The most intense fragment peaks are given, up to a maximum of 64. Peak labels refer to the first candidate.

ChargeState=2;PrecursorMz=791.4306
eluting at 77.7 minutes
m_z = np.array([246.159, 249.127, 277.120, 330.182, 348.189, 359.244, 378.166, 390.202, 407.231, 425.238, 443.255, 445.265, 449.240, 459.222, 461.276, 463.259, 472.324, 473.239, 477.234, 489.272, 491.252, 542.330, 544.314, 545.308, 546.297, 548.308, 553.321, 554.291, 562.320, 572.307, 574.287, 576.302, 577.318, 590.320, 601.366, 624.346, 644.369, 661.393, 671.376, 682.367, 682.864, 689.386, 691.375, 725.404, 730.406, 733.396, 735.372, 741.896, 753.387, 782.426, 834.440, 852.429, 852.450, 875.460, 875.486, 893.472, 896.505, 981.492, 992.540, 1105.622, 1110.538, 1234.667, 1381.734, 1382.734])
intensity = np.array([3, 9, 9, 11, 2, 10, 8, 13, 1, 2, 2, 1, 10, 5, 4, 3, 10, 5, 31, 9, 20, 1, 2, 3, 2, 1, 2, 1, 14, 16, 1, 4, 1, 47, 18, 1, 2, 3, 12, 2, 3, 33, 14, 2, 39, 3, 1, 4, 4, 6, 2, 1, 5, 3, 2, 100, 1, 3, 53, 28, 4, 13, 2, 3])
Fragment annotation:
mz,ion
246.159,y2
359.244,y3
472.324,y4
601.366,y5
730.406,y6
893.472,y7
992.540,y8
1105.622,y9
553.321,y9++
1234.667,y10
1381.734,y11
691.375,y11++
741.896,y12++
348.189,b3
477.234,b4
590.320,b5
689.386,b6
852.450,b7
981.492,b8
1110.538,b9
875.460,y7-H2O
544.314,y9-H2O++
682.367,y11-H2O++
682.864,y11-NH3++
330.182,b3-H2O
459.222,b4-H2O
572.307,b5-H2O
671.376,b6-H2O
834.440,b7-H2O
449.240,a4
562.320,a5
661.393,a6
782.426,parent-H2O++
277.120,int(FE)
378.166,int(TFE)
390.202,int(FEL)
489.272,int(FELV)
491.252,int(TFEL)
1382.734,y11 iso1
Putative peptide: VTFELVYEELLAR (0.99)
Elemental formula: C74H116N16O22 | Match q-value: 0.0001 | Source protein: Inter-alpha-trypsin inhibitor heavy chain H4 (ITIH4, Q3T052) | Species: Bos taurus | Measured neutral mass: 1580.847 Da

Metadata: Species sampled: Bos taurus. The study examines the gut microbiome of a herd of rewilded cattle foraging on forest plants, grasses and seaweeds, using metagenomics, metaproteomics and plant DNA sequencing. Faecal samples from one collection period were analysed by metaproteomics to see which forages are digested and how microbial functions look. Conditions of this sample: material: feces; setting: rewilded free-ranging herd, forest and coastal foraging; extract: microbial cell protein, in-gel tryptic digest. Proteins were subjected to digestion with trypsin. MS used: timsTOF Pro.